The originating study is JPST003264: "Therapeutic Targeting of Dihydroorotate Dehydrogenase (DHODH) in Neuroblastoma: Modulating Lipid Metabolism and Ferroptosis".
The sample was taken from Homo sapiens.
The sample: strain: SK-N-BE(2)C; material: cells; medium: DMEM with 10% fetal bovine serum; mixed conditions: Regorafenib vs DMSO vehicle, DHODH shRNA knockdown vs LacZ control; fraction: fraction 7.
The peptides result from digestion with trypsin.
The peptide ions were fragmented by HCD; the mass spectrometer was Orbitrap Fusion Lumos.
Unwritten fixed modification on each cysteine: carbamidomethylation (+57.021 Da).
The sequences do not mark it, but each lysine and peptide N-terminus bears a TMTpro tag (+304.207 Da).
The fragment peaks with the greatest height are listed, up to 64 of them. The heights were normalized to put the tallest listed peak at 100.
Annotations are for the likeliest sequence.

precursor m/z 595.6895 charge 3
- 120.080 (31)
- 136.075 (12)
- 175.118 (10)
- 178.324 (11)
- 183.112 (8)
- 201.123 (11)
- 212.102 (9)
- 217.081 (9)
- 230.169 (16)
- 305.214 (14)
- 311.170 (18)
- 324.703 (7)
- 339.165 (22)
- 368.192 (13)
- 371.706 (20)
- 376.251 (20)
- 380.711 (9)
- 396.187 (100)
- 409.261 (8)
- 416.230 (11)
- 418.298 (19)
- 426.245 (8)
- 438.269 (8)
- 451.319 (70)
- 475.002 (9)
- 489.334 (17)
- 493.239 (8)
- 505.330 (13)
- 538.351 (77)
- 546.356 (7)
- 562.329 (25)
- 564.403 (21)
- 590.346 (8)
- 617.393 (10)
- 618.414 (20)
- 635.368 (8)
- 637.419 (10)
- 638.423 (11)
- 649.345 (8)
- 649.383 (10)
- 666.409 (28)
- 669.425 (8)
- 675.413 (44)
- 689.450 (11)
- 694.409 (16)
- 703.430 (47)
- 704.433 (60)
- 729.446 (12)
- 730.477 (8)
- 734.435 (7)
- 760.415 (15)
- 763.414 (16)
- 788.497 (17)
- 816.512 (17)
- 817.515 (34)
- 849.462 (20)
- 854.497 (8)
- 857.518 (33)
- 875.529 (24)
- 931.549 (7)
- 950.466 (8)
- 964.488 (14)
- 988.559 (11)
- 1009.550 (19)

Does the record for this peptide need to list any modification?
No, nothing to report.

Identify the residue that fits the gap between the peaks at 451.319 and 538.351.
The residue mass of serine (S) is 87.032, which matches the gap of 87.032.

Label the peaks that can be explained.
y1 +K: 451.319
y2 +S: 538.351
y3 +Q: 666.409
b1 +A: 376.251
b2 +W: 562.329
b3 +L: 675.413
b4 +L: 788.497
b5 +S: 875.529
y3-NH3: 649.383
y3-H2O 2+: 324.703
b5-H2O: 857.518
b6-H2O: 988.559
intact tag: 305.214

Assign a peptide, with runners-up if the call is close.
AWLLSMIQSK (confidence 99%)

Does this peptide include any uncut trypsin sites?
No.

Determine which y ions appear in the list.
y1, y2 and y3.

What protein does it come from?
Nuclear RNA export factor 1 (NXF1, Q9UBU9), residues 133 to 142.

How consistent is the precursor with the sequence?
That is an error of -2.7 ppm, since the calculated m/z is 595.6911.